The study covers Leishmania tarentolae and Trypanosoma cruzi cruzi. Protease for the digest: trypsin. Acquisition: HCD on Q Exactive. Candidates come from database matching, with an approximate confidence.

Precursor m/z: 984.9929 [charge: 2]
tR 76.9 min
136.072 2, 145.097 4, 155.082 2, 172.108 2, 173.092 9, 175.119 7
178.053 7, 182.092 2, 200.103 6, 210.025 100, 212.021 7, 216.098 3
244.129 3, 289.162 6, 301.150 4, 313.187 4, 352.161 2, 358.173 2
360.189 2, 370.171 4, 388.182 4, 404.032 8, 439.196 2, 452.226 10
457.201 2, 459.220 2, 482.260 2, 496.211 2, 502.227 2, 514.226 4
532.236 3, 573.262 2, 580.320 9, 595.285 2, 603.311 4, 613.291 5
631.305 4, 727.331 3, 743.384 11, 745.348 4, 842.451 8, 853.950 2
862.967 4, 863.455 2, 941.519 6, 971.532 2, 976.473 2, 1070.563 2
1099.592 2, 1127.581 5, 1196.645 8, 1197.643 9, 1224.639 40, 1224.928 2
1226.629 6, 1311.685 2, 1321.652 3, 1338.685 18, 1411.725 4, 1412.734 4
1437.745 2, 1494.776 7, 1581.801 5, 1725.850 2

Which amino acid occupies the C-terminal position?
Arginine, written R.

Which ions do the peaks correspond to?
145.097: a2, 155.082: b2-H2O, 173.092: b2, 175.119: y1, 200.103: internal AAG, 216.098: internal AGS, 244.129: b3, 289.162: y2, 301.150: b4, 358.173: internal SGVN, 360.189: a5, 370.171: b5-H2O, 388.182: b5, 452.226: y3, 457.201: b6-H2O, 482.260: internal PGEVV, 514.226: b7-H2O, 532.236: b7, 580.320: y4, 603.311: a8, 613.291: b8-H2O, 631.305: b8, 727.331: b9-H2O, 743.384: y5, 745.348: b9, 842.451: y6, 941.519: y7, 976.473: prec-NH3^2, 1070.563: y8, 1127.581: y9, 1224.639: y10, 1321.652: y11-NH3, 1338.685: y11, 1437.745: y12, 1494.776: y13, 1581.801: y14, 1725.850: y16

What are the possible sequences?
1. TAAGSSGVNPGEVVYKYNR - 99%

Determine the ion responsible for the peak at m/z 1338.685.
The signal at m/z 1338.685 corresponds to y11, namely the last 11 residues (NPGEVVYKYNR), charge 1+.

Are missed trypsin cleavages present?
Yes; the enzyme missed 1, after K16.

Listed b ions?
b2, b3, b4, b5, b7, b8 and b9.